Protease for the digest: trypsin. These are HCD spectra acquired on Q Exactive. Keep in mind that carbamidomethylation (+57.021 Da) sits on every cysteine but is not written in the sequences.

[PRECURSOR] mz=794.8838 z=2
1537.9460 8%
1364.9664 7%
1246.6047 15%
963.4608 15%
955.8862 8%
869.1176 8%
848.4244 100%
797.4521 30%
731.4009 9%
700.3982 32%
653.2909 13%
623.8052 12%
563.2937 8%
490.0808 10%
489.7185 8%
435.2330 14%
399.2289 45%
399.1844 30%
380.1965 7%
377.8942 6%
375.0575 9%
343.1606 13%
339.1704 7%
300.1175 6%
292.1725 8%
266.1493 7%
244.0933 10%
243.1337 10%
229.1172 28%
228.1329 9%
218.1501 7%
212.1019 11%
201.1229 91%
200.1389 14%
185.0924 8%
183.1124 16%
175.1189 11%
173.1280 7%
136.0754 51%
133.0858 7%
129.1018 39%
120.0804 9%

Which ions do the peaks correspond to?
175.12 y1 | 435.23 y3 | 563.29 y4 | 848.42 y7 | 963.46 y8 | 1246.60 y11 | 623.81 y11 2+ | 229.12 b2 | 343.16 b3 | 201.12 a2 | 185.09 int PS | 200.14 int LN-CO | 212.10 int NP | 228.13 int LN | 300.12 int DPS | 399.18 int PSVD | 136.08 Y immonium

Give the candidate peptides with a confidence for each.
DLNPSVDPSTQPYR
Confidence in the match: 99%

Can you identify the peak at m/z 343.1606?
m/z 343.1606 is assigned as b3, that is, the first 3 residues (DLN), charge 1+.

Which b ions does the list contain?
b2 and b3.

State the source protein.
Aminopeptidase (TRIADDRAFT_63531, B3RHX6, Trichoplax adhaerens), residues 598 to 611.

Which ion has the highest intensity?
m/z 848.4244 is labelled y7, which refers to the last 7 residues (PSTQPYR), charge 1+.